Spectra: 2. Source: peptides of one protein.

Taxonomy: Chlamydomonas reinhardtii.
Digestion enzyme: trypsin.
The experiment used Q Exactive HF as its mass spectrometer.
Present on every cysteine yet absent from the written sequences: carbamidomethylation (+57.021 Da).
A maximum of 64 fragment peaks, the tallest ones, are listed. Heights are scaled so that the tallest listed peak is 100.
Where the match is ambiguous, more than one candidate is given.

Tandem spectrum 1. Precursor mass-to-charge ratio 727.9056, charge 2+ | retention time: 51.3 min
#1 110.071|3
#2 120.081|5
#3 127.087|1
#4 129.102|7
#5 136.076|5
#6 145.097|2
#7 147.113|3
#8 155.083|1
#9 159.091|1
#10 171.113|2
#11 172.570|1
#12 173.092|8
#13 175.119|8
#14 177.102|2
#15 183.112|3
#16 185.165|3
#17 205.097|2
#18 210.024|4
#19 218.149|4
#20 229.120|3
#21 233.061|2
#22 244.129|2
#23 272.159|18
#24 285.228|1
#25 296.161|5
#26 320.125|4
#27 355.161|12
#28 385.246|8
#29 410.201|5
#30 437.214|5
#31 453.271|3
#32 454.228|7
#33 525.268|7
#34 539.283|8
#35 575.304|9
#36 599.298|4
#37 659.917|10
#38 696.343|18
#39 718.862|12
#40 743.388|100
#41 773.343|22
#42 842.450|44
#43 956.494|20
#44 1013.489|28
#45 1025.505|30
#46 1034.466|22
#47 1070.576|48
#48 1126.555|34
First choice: TAVIVEVPALDAEK [98%]
Fragment matches: 147.113 -> y1, 575.304 -> y5, 743.388 -> y7, 842.450 -> y8, 1070.576 -> y10, 173.092 -> b2, 272.159 -> b3, 385.246 -> b4, 129.102 -> y1-H2O, 155.083 -> b2-H2O, 145.097 -> a2, 171.113 -> int(AV), 229.120 -> int(VE)

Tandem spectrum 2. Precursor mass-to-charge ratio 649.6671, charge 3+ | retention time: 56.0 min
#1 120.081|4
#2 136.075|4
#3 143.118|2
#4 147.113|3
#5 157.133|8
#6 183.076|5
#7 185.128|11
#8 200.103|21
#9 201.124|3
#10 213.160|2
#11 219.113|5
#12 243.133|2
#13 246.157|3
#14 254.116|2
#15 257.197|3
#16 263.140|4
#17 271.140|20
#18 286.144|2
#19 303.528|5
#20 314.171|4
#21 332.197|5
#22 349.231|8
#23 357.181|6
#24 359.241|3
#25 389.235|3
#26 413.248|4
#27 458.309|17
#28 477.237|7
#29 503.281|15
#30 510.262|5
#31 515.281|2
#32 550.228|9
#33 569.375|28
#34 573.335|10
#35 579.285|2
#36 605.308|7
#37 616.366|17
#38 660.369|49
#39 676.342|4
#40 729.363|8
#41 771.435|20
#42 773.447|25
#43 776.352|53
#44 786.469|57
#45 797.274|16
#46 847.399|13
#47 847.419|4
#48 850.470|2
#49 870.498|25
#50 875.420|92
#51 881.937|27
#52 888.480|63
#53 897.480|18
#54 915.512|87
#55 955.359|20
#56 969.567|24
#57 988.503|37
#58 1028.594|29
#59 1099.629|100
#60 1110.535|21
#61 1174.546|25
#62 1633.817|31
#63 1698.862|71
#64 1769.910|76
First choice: LAELDRM(ox)DVDLSDVLAR [99%]
Fragment matches: 246.157 -> y2, 359.241 -> y3, 458.309 -> y4, 573.335 -> y5, 660.369 -> y6, 773.447 -> y7, 888.480 -> y8, 1633.817 -> y14, 881.937 -> y15^2, 185.128 -> b2, 314.171 -> b3, 1174.546 -> b10, 1698.862 -> y15-CH4SO, 1769.910 -> y16-CH4SO, 157.133 -> a2

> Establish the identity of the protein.
CGL160/ATPI domain-containing protein (CHLRE_01g049600v5, A0A2K3E7Y5).

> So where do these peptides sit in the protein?
LAELDRMDVDLSDVLAR (150-166), TAVIVEVPALDAEK (236-249).

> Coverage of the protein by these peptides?
The coverage comes to 31 of 388 residues, or 8%.